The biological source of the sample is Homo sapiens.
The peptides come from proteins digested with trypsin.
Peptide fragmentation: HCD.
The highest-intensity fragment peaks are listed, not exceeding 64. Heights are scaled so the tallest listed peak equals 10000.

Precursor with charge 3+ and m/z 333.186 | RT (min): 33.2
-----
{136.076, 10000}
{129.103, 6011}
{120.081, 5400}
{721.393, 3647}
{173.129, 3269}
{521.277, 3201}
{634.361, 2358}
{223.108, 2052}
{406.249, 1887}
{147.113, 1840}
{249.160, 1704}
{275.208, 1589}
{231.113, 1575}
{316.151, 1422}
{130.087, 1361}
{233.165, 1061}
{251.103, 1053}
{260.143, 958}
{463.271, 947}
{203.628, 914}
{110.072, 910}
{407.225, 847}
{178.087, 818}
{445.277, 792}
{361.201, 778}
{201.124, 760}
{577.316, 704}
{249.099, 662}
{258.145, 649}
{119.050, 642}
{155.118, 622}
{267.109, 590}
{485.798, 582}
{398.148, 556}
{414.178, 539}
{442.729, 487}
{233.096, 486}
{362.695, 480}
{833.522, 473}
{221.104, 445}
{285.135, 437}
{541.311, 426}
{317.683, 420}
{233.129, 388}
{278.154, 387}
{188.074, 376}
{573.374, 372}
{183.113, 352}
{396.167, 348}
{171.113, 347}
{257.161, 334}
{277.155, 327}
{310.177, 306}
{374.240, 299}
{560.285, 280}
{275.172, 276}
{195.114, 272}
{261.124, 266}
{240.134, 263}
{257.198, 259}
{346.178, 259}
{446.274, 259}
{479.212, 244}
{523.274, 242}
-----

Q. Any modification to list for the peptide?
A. No modifications to list.

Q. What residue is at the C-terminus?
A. Lysine [K].

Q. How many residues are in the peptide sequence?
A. Residues: 8.

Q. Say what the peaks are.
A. 147.113: y1 +K, 275.208: y2 +K, 406.249: y3 +M, 203.628: y3++, 521.277: y4 +D, 634.361: y5 +L, 317.683: y5++, 721.393: y6 +S, 361.201: y6++, 442.729: y7++ +Y, 277.155: b2 +IY, 129.103: y1-H2O, 130.087: y1-NH3, 257.198: y2-H2O, 195.114: y3-NH3++, 346.178: b3-H2O, 249.160: a2, 173.129: internal-SL-CO, 183.113: internal-SL-H2O, 201.124: internal-SL, 223.108: internal-YS-CO, 251.103: internal-YS, 260.143: internal-MK, 316.151: internal-SLD, 479.212: internal-YSLD, 136.076: immonium Y

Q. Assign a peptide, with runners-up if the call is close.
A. IYSLDMKK
Probability: 0.99
Other possibilities: none close